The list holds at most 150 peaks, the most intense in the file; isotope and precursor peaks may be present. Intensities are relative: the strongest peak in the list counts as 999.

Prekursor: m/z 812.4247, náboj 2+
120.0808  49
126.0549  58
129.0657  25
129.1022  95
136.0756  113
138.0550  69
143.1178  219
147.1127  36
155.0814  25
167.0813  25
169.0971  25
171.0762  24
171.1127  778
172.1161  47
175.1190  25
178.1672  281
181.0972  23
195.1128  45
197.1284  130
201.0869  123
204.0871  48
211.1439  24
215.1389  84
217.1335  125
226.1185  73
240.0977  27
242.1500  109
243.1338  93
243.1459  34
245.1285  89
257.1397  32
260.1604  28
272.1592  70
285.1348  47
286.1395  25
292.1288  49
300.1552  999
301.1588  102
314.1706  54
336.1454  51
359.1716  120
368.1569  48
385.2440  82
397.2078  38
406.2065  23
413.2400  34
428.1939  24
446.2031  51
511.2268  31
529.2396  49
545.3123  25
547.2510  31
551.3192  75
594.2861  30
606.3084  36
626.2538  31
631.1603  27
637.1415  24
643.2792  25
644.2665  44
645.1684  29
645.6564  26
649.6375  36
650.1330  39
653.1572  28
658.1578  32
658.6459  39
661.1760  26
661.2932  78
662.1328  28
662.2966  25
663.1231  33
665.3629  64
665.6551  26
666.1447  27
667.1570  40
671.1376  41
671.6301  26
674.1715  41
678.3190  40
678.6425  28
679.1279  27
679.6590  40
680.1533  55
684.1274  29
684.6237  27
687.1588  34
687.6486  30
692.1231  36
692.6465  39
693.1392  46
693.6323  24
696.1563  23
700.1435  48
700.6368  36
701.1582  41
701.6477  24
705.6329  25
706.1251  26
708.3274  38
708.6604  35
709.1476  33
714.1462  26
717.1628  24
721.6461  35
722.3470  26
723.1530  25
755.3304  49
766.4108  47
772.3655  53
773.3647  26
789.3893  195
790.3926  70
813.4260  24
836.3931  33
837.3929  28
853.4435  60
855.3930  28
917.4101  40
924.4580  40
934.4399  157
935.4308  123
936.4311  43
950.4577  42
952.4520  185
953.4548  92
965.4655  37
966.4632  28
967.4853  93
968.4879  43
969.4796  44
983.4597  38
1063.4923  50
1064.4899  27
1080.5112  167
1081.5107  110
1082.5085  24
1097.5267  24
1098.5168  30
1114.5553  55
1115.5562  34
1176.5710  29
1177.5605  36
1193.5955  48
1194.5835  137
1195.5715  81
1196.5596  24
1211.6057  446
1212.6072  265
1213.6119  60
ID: VAEIPFNSTNKYQL (0.99)
Theoretical neutral mass: 1622.8304 Da
Mass error: +2.7 ppm
Matched intensity: 50%
Bond coverage: 10 of 13
Cleavage: one end was not made by the enzyme
Order not fixed by the main ion series: V1-A2, K11-Y12, Q13-L14
Peaks accounted for: 300.1552 -> b3, 171.1127 -> b2, 1211.6057 -> y10, 1212.6072 -> y10 13C, 143.1178 -> a2, 1194.5835 -> y10-NH3, 217.1335 -> PF-CO internal, 201.0869 -> AE internal, 359.1716 -> PFN internal, 136.0756 -> imm Y, 242.1500 -> y2-H2O, 301.1588 -> b3 13C, 243.1338 -> y2-NH3, 967.4853 -> y8, 245.1285 -> PF internal, 385.2440 -> a4, 661.2932 -> PFNSTN internal, 551.3192 -> y4, 272.1592 -> a3, 665.3629 -> y5, 1213.6119 -> y10 13C2, 853.4435 -> y7, 1114.5553 -> y9, 314.1706 -> AEI internal, 446.2031 -> PFNS internal, 120.0808 -> imm F, 292.1288 -> YQ internal, 1193.5955 -> y10-H2O, 172.1161 -> b2 13C, 766.4108 -> y6, 968.4879 -> y8 13C, 950.4577 -> y8-NH3, 606.3084 -> y10++, 413.2400 -> b4, 1115.5562 -> y9 13C, 243.1459 -> NK internal, 547.2510 -> PFNST internal, 260.1604 -> y2, 662.2966 -> PFNSTN internal 13C, 211.1439 -> IP internal, 1097.5267 -> y9-NH3, 406.2065 -> NKY internal

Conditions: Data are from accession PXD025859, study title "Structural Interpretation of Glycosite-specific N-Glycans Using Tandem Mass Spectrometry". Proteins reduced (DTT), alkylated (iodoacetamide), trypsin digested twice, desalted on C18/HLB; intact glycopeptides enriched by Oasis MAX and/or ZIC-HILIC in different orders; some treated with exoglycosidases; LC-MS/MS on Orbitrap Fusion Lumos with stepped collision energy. Conditions of this sample: organism: Mus musculus; material: brain; treatment: untreated; extract: C18 desalting, MAX then HILIC glycopeptide enrichment. For digestion, trypsin was used. Setup: Orbitrap Fusion Lumos, HCD.